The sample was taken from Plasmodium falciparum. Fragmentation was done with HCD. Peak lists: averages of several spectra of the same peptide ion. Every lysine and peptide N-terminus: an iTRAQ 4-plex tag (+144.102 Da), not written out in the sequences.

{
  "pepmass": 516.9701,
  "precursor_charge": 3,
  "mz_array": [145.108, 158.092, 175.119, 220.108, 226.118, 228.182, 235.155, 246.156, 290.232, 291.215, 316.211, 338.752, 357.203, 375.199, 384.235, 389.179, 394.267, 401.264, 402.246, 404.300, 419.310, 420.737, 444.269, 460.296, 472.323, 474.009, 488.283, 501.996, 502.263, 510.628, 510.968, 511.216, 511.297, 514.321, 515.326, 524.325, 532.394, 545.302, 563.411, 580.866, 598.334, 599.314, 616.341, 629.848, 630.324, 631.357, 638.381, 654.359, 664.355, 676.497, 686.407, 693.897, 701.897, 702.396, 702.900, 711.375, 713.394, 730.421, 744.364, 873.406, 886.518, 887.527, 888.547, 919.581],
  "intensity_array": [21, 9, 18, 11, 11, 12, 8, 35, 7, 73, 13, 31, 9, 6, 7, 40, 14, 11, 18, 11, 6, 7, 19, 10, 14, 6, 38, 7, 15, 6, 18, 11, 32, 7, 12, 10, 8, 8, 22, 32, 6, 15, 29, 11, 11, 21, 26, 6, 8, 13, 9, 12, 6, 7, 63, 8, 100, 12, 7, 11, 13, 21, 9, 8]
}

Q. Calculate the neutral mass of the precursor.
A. Computed: 1547.888 Da. Method: (m/z − 1.00728) × 3.

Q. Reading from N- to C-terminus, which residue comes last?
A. Lysine (K).

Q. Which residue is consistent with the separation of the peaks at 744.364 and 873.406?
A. Spacing 129.042 -> glutamate (E), residue mass 129.043.

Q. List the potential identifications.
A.
1) EDIQNELKK 99%

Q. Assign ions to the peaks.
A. y(1)+ 291.215, b(2)+ 389.179, a(1)+ 246.156, precursor-NH3+++ 511.297, y(7)++ 580.866, y(3)++ 338.752, y(8)++ 638.381, y(2)+ 563.411, tag ion 145.108, precursor-H2O+++ 510.968, b(3)+ 502.263, y(4)-H2O++ 394.267, y(3)+ 676.497, int. ELK 515.326, b(8)++ 629.848, b(4)+ 630.324, b(6)+ 873.406, y(5)++ 460.296, y(6)++ 524.325, y(5)+ 919.581, b(5)+ 744.364

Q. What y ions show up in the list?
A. y1, y2, y3, y5, y6, y7 and y8.